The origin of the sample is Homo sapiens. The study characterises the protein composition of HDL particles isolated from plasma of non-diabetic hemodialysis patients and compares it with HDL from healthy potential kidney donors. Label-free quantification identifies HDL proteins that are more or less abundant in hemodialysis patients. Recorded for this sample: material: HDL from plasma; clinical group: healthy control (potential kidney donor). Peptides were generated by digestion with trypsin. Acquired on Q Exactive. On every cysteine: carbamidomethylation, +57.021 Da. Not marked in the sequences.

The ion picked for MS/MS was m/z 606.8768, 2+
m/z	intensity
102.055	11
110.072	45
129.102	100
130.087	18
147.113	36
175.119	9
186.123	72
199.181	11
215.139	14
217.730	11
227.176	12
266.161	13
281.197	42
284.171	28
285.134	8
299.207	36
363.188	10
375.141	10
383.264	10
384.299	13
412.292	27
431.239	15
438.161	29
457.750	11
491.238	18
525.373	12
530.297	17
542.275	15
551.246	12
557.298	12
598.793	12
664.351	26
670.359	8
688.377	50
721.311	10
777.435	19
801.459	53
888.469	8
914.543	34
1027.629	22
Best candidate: GKLLIGTVFHK (50%) or GKILIGTVFHK (50%)
I/L variants: identical fragment masses.
Precursor neutral mass: 1211.739 Da
Assigned peaks (top candidate):
ion	m/z
y1-H2O	129.102
b2	186.123
y7	801.459
y6	688.377
H immonium	110.072
b3-H2O	281.197
b3	299.207
y1	147.113
y8	914.543
y2	284.171
b4	412.292
y9	1027.629
y1-NH3	130.087
y3	431.239
y2-H2O	266.161
a4	384.299
LL internal	227.176
b5	525.373
LL-CO internal	199.181
FH internal	285.134